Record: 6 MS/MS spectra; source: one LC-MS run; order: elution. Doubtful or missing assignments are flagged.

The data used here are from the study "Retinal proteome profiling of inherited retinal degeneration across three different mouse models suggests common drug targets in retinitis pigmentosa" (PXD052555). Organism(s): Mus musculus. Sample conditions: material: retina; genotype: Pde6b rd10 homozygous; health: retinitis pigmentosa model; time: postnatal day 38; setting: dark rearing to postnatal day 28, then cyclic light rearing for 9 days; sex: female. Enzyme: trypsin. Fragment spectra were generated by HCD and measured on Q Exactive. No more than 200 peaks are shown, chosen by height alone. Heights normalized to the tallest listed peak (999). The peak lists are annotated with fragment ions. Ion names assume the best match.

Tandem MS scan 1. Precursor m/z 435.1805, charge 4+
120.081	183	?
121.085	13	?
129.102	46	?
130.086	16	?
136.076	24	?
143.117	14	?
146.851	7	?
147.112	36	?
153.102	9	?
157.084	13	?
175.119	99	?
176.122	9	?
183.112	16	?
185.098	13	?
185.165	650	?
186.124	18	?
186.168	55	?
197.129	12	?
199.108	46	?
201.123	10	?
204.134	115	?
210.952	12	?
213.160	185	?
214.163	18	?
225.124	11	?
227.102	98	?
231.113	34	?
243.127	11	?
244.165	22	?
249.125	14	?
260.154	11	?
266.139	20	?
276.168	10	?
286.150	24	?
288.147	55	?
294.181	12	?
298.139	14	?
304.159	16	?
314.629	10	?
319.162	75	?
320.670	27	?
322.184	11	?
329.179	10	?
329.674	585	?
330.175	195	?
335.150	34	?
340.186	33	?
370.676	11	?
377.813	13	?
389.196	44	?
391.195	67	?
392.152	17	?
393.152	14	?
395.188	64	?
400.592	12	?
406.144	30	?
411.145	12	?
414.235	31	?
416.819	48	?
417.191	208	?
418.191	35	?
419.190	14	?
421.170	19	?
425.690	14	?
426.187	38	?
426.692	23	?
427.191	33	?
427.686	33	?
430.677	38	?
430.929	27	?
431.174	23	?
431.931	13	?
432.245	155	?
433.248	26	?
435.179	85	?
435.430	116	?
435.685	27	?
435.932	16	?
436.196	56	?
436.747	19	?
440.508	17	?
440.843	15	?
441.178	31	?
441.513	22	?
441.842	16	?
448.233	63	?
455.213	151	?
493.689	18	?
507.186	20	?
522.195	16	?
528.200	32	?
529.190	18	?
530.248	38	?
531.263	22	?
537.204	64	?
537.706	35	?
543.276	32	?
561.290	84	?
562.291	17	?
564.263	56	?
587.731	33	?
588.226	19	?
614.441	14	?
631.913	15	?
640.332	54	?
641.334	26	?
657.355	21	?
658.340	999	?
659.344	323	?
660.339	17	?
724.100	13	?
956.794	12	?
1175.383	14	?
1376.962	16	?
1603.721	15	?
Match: unassigned
Observed mass: 1736.693 Da

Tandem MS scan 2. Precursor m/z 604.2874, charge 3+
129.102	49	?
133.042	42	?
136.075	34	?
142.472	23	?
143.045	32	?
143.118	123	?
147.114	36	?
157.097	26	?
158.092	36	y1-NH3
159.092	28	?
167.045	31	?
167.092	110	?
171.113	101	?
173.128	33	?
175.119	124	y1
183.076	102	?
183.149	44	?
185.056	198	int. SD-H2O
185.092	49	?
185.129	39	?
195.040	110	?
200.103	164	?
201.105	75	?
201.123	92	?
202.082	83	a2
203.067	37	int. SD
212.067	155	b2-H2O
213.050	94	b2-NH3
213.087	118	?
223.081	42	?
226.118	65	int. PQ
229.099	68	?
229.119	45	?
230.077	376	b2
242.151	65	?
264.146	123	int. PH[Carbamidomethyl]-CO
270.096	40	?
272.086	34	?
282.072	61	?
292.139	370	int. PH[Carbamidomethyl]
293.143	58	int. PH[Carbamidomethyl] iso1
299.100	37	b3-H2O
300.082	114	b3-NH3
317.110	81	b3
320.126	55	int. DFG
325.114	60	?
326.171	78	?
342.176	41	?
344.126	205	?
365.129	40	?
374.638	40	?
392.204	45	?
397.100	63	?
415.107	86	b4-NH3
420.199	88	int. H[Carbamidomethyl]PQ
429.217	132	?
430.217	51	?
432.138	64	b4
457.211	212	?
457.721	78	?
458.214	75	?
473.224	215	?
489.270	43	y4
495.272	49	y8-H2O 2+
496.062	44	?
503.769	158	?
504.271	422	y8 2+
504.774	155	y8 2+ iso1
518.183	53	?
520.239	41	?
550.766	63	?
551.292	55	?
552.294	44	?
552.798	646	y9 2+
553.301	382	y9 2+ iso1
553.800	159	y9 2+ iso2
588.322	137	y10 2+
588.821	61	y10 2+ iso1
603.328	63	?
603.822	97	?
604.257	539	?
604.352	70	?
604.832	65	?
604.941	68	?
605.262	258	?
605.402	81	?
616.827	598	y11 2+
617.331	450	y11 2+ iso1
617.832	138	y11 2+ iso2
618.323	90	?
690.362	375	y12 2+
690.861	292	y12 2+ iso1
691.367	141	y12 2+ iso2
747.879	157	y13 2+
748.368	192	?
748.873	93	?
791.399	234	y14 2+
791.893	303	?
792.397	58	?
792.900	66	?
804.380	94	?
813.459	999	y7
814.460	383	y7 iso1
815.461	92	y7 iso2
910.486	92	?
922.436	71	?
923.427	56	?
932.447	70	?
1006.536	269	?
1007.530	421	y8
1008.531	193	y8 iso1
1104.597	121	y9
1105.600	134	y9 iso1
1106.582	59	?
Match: DNSDFGAPH[Carbamidomethyl]PQVQSVR (fairly high, 90%)
Modifications: carbamidomethylation on H9; Bonds covered: 10 of 15; Observed mass: 1809.840 Da

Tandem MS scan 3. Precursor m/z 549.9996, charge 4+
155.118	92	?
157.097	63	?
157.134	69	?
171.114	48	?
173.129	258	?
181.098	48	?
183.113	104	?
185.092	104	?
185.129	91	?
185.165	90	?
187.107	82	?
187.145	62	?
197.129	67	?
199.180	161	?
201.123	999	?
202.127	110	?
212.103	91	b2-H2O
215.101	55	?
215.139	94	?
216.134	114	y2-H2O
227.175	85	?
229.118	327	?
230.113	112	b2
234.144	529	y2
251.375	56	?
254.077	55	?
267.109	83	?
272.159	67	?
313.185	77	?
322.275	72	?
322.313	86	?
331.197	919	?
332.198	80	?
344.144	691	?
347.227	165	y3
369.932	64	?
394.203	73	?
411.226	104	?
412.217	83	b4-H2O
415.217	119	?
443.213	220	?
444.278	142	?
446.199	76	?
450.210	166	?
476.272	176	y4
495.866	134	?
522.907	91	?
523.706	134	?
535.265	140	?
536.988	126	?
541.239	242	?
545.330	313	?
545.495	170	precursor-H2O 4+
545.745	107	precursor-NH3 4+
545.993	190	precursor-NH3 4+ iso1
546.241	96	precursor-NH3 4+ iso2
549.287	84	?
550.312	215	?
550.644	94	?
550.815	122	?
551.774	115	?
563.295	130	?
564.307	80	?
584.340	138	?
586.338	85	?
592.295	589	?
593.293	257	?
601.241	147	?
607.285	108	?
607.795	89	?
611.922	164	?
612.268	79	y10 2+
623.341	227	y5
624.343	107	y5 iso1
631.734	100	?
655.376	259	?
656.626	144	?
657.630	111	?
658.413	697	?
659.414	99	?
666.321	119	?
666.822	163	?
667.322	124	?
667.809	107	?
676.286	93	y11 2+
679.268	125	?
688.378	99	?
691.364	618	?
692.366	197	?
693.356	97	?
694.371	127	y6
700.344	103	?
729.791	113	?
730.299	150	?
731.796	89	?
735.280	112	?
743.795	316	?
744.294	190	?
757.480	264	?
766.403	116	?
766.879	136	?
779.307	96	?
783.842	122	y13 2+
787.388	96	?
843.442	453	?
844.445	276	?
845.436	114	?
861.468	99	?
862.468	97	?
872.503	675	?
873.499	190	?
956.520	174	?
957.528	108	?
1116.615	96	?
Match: QTTVSNSQQAYQEAFEISK with a calcium ion in place of two protons (+37.947 Da); the site is not settled (low, 40%)
Observed mass: 2195.969 Da

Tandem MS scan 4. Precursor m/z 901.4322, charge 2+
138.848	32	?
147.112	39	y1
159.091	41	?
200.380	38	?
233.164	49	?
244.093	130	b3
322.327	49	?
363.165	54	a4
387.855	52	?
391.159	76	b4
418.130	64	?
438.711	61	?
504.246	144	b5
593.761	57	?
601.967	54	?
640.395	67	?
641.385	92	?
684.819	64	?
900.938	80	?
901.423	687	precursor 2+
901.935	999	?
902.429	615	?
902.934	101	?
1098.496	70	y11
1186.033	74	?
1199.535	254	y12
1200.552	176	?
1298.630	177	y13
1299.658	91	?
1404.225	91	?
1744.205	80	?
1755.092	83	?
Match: GADFLVTEVENGGSLGSK + a sodium ion in place of a proton (+21.982 Da) (site open) (low, 40%)
Observed mass: 1800.850 Da

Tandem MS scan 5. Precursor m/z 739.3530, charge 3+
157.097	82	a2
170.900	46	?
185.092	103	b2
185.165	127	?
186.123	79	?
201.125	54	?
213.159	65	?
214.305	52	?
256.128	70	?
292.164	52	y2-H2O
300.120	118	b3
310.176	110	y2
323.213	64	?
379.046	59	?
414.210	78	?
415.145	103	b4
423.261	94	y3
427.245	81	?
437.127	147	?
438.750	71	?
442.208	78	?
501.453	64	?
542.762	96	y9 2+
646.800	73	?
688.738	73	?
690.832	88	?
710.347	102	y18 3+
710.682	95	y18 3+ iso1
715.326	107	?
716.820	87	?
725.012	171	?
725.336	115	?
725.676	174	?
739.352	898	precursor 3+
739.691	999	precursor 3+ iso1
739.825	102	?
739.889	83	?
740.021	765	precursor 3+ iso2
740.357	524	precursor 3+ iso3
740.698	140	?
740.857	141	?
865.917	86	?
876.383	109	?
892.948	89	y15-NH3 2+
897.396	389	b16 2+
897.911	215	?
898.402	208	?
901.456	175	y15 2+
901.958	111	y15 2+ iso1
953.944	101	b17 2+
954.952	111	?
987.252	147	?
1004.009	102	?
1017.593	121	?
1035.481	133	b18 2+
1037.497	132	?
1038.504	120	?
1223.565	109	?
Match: SPDDPSRYITPDQLADLYK with a sodium ion in place of a proton (+21.982 Da) (unlocalised) (low, 40%)
Observed mass: 2215.037 Da

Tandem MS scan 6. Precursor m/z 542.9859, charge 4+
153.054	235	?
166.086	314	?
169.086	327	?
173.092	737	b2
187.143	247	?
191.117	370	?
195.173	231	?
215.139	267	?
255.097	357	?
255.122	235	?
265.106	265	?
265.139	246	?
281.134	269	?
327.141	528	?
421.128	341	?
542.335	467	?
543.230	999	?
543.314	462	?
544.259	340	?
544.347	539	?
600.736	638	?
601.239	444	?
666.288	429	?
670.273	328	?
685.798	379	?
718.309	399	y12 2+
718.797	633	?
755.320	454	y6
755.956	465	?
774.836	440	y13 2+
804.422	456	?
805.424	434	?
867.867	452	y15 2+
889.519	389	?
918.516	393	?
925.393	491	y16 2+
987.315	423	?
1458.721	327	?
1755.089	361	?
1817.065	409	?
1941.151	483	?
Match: TAFDDAIAELDTLNEDSYK with a calcium ion in place of two protons (+37.947 Da) (unlocalised) (low, 40%)
Observed mass: 2167.914 Da